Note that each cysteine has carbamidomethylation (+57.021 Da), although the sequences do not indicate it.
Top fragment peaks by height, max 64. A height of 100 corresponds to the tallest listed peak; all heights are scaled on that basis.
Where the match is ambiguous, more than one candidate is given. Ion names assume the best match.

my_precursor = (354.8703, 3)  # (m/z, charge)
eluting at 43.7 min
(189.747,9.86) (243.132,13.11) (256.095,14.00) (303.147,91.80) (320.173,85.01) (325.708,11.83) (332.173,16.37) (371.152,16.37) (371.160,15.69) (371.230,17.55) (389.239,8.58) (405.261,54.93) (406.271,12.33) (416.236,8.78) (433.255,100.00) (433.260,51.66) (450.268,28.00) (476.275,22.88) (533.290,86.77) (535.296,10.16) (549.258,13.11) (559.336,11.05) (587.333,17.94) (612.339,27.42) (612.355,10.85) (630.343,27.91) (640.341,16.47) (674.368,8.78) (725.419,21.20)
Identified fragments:
389.239  y3
476.275  y4
533.290  y5
630.343  y6
450.268  y8(2+)
320.173  b2
433.255  b3
587.333  b5
674.368  b6
371.230  y3-H2O
612.339  y6-H2O
725.419  y7-H2O
303.147  b2-NH3
416.236  b3-NH3
405.261  a3
559.336  a5
243.132  internal EL
Putative peptide: YRLPGSELK
Confidence: 0.99
Competing matches: none
Modifications: none | Formula: C48H79N13O14 | Calculated mass: 1061.5869 Da | Explained intensity: 76% | Bonds covered: 6 of 8 | Precursor neutral mass: 1061.589 Da | Order not fixed by the main ion series: E7-K9

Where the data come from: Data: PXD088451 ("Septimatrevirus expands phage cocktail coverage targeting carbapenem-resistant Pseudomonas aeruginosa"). Protease used: trypsin. Data were collected on timsTOF HT.